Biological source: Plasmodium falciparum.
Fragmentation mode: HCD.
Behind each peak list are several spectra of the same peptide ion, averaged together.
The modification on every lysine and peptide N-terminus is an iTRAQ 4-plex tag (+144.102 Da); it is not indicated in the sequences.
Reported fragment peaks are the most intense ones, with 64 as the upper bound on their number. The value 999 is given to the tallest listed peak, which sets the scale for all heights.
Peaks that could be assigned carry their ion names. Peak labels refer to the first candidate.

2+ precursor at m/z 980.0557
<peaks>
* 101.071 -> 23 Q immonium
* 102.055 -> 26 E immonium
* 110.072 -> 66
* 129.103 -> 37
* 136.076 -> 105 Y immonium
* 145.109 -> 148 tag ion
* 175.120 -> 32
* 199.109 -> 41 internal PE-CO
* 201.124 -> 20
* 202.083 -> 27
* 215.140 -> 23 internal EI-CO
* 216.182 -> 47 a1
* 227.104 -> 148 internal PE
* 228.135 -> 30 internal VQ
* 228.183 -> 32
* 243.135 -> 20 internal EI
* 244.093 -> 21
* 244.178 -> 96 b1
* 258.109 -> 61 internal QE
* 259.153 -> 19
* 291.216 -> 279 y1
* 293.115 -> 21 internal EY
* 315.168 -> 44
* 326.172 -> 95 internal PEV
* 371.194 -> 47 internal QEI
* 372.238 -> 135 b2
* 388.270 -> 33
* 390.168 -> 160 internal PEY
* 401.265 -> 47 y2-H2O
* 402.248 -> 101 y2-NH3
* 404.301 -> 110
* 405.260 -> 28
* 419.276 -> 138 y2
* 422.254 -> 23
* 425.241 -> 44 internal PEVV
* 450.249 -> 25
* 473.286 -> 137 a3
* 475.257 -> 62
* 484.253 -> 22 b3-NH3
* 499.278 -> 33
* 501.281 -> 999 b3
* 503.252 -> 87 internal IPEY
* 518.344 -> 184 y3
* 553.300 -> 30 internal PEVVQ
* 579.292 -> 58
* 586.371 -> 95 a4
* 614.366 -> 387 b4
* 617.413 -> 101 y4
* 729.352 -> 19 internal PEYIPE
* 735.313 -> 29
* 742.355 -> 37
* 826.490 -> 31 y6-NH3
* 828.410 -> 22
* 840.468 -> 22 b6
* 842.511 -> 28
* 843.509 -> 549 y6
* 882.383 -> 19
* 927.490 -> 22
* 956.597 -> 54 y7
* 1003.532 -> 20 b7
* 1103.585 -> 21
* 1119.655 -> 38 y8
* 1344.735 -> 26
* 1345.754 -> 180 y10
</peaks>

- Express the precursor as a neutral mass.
  1958.097 Da, found by subtracting 1.00728 from the m/z and multiplying the difference by 2.

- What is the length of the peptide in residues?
  14 amino acid residues.

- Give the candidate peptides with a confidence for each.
  VQEIPEYIPEVVQK
Confidence: 99%

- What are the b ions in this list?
  b1, b2, b3, b4, b6 and b7.